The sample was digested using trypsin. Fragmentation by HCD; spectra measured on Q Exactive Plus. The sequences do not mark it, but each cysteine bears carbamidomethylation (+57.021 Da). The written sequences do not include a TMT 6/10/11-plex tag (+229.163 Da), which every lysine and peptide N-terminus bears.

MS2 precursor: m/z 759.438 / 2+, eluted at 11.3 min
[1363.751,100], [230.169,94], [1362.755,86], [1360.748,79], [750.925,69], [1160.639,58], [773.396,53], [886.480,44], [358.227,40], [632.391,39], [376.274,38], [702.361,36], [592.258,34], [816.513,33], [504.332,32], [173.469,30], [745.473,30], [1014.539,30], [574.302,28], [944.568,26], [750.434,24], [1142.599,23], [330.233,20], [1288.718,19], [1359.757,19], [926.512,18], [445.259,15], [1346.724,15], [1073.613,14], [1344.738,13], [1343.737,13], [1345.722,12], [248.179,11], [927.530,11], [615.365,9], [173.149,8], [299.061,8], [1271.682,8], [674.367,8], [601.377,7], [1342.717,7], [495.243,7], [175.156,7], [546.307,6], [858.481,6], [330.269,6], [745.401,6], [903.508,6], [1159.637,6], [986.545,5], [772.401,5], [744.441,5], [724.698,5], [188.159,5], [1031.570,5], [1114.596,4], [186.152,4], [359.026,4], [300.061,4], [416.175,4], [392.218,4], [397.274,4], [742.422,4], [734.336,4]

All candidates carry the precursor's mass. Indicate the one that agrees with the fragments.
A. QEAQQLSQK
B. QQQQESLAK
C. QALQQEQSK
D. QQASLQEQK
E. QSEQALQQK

Choose E, QSEQALQQK.

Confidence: 99%
Fragment matches: cleaved tag = 230.169 | a1 = 330.233 | b1 = 358.227 | y1 = 376.274 | SEQA internal = 416.175 | b2 = 445.259 | y2 = 504.332 | a3 = 546.307 | b3 = 574.302 | y3-NH3 = 615.365 | y3 = 632.391 | a4 = 674.367 | b4 = 702.361 | a5 = 745.401 | y4 = 745.473 | prec-H2O^2+ = 750.434 | prec-NH3^2+ = 750.925 | b5 = 773.396 | y5 = 816.513 | a6 = 858.481 | b6 = 886.480 | y6 = 944.568 | a7 = 986.545 | b7 = 1014.539 | y7 = 1073.613 | a8 = 1114.596 | b8 = 1142.599 | y8 = 1160.639